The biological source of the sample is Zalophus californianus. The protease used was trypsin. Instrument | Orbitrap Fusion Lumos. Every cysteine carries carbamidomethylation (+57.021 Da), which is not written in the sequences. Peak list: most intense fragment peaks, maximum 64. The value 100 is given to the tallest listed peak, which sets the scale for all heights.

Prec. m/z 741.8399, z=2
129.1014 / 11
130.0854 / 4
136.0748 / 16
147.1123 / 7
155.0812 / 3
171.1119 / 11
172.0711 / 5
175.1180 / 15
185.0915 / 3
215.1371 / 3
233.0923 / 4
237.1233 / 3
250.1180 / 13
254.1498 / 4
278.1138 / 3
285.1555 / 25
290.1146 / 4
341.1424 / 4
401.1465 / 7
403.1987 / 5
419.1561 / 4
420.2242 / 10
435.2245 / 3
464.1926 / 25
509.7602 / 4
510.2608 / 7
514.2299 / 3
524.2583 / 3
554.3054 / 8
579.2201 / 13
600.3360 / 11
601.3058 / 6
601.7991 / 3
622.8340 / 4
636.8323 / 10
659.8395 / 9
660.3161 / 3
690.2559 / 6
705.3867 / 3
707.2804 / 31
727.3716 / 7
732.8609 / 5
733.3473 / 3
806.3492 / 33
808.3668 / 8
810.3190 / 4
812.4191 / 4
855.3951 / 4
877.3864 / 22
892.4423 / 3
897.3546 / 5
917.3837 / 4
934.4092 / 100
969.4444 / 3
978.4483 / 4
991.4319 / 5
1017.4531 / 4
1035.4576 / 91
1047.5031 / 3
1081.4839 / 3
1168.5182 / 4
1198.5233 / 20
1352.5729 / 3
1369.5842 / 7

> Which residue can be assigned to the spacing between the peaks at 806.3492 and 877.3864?
The peaks are 71.0372 apart, matching alanine (A) with residue mass 71.0371.

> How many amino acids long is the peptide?
The peptide has 13 residues.

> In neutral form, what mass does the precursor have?
Computed: 1481.665 Da. Method: (m/z − 1.00728) × 2.

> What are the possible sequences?
LGNYTGAVQDCER (near certain)

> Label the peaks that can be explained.
m/z 136.07: immonium Y
m/z 171.11: b(2)
m/z 172.07: int GN
m/z 175.12: y(1)
m/z 250.12: int NY-CO
m/z 278.11: int NY
m/z 285.16: b(3)
m/z 464.19: y(3)
m/z 579.22: y(4)
m/z 690.26: y(5)-NH3
m/z 707.28: y(5)
m/z 806.35: y(6)
m/z 877.39: y(7)
m/z 917.38: y(8)-NH3
m/z 934.41: y(8)
m/z 1017.45: y(9)-H2O
m/z 1035.46: y(9)
m/z 1198.52: y(10)
m/z 1352.57: y(12)-NH3
m/z 1369.58: y(12)